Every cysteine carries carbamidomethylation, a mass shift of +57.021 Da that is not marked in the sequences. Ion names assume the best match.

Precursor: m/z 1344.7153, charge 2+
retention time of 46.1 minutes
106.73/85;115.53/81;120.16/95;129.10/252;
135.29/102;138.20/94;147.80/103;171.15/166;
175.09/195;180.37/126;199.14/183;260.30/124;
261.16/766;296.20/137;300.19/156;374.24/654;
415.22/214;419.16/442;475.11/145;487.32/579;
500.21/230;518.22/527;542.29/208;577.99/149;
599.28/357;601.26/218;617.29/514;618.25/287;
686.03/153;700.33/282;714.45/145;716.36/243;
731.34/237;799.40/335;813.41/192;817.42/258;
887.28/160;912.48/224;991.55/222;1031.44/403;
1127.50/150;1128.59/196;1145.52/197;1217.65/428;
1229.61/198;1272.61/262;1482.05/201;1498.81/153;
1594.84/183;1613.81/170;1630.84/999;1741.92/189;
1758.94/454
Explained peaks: 261.16 [y3], 374.24 [y4], 487.32 [y5], 714.45 [y7], 991.55 [y9], 1217.65 [y11], 1630.84 [y15], 1758.94 [y16], 199.14 [b2], 300.19 [b3], 415.22 [b4], 617.29 [b5], 716.36 [b6], 817.42 [b7], 129.10 [y1-H2O], 1613.81 [y15-NH3], 1741.92 [y16-NH3], 599.28 [b5-H2O], 799.40 [b7-H2O], 912.48 [b8-H2O], 171.15 [a2], 419.16 [internal TDW[Oxidation]], 518.22 [internal VTDW[Oxidation]], 618.25 [internal PENYN], 731.34 [internal PENYNI]
Match: VVTDW[Oxidation]VTIKPNTTPENYNILIGGK [0.90]
Modified residues: oxidation on W5
Precursor error: -0.4 ppm
Observed mass: 2687.416 Da
Order not shown by the fragments: P10-T13, P14-E15, N16-Y17, N18-I19, G22-K24

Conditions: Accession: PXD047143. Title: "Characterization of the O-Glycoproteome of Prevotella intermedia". Origin (species): Prevotella intermedia ATCC 25611 = DSM 20706. Experimental condition: strain: ATCC 25611. Proteolytic enzyme: trypsin. Instrument: Orbitrap Fusion Lumos.